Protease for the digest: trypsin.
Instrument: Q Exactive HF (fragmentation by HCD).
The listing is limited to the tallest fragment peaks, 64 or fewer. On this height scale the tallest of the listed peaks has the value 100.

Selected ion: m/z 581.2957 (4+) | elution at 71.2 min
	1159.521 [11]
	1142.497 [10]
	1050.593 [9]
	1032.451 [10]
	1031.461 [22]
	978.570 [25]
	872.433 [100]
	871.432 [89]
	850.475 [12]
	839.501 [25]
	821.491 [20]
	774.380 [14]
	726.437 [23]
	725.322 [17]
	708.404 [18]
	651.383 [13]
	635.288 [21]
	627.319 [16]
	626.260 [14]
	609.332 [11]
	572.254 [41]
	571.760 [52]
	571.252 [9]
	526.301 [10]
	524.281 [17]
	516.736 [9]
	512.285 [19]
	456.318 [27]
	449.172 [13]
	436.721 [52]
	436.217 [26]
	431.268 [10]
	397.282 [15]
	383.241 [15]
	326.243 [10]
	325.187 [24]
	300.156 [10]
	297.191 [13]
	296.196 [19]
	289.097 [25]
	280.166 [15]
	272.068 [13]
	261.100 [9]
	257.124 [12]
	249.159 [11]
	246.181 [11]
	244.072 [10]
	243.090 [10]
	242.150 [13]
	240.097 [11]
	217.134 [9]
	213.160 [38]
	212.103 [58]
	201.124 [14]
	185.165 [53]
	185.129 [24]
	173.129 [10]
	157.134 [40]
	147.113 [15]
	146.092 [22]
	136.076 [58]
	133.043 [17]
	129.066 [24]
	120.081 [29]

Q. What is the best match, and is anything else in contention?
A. VLIAFSQYLQQC[Carbamidomethyl]PFDEHVK
Probability correct: 0.99

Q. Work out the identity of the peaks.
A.
120.081: imm. F
133.043: imm. C(cam)
136.076: imm. Y
147.113: y1
185.165: a2
213.160: b2
246.181: y2
326.243: b3
383.241: y3
397.282: b4
436.217: y7++
512.285: y4
571.252: y9-H2O++
626.260: PFDEH internal
635.288: y10-H2O++
725.322: PFDEHV internal
774.380: y6
871.432: y7
1031.461: y8
1142.497: y9-NH3
1159.521: y9

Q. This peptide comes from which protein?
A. Albumin (ALB, P02769, Bos taurus), residues 47 to 65.

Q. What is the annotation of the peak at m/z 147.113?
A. That's y1 at m/z 147.113, in other words the last residue (K), charge 1+.

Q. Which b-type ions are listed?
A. b2, b3 and b4.

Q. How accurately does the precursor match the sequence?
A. The error is +1.0 ppm, given a calculated m/z of 581.2951.